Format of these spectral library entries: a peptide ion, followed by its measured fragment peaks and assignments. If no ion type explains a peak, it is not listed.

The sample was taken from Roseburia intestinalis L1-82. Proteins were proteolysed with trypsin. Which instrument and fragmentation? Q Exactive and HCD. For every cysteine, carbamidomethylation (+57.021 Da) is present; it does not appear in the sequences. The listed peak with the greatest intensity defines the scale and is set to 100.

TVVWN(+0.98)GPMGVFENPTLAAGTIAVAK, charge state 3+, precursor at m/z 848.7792
181.097 (16) "int PT-18"
185.128 (4) "int LA"
187.144 (6) "int TL-28"
199.108 (16) "int PT"
200.140 (7) "y2-18"
201.123 (100) "b2"
212.103 (12) "int NP"
215.139 (4) "int TL"
218.150 (22) "y2"
226.082 (7) "int EN-18"
229.100 (6) "int PM"
244.093 (7) "int EN"
249.123 (11) "int FE-28"
258.160 (7) "int VW-28"
277.118 (21) "int FE"
286.122 (4) "int GPM"
286.155 (11) "int VW"
294.181 (12) "int PTL-18"
300.192 (33) "b3"
312.192 (8) "int PTL"
317.217 (16) "y3"
343.197 (9) "int AGTI"
383.229 (9) "int PTLA"
385.191 (8) "int PMGV"
388.255 (22) "y4"
391.160 (15) "int FEN"
401.148 (7) "int N(+0.98)GPM"
458.278 (4) "a4"
486.272 (11) "b4"
556.838 (8) "y12(2+)"
602.387 (6) "y6"
658.322 (4) "b6"
659.409 (35) "y7"
661.305 (5) "int PMGVFE"
730.444 (42) "y8"
801.483 (63) "y9"
914.567 (23) "y10"
943.436 (9) "b9"
1015.614 (9) "y11"
1042.498 (11) "b10"
1094.653 (8) "y12-18"
1112.668 (38) "y12"
1226.714 (7) "y13"
Probability correct: 0.95

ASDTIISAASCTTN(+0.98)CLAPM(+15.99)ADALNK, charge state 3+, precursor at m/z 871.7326
187.144 (9) "int TI-28"
197.128 (7) "int TI-18"
201.123 (7) "int IS"
215.139 (11) "int TI"
217.081 (12) "int DT"
230.113 (16) "int SAA"
244.129 (6) "y2-17"
245.095 (13) "int PM(+15.99)"
248.070 (15) "int SC"
256.092 (8) "b3-18"
258.108 (9) "int ADA"
261.155 (22) "y2"
274.103 (7) "b3"
276.064 (7) "int N(+0.98)C"
286.103 (13) "int SDT-18"
304.113 (10) "int SDT"
316.132 (8) "int APM(+15.99)"
330.165 (7) "int DTI"
343.197 (5) "int ISAA"
357.140 (41) "b4-18"
374.239 (9) "y3"
375.150 (33) "b4"
406.219 (8) "y8-64(2+)"
417.196 (6) "int SDTI"
431.159 (14) "int PM(+15.99)AD"
438.219 (39) "y8(2+)"
445.277 (20) "y4"
460.239 (14) "a5"
470.224 (39) "b5-18"
473.735 (6) "y9(2+)"
488.235 (26) "b5"
502.196 (8) "int PM(+15.99)ADA"
560.304 (10) "y5"
583.309 (11) "b6-18"
601.319 (9) "b6"
615.281 (9) "int PM(+15.99)ADAL"
631.340 (15) "y6"
741.378 (8) "b8-18"
811.430 (49) "y8-64"
830.424 (6) "b9"
875.428 (100) "y8"
882.468 (11) "y9-64"
946.466 (32) "y9"
995.556 (7) "y10-64"
1059.550 (14) "y10"
1219.590 (6) "y11"
1334.604 (11) "y12"
1435.648 (7) "y13"
Probability correct: 0.98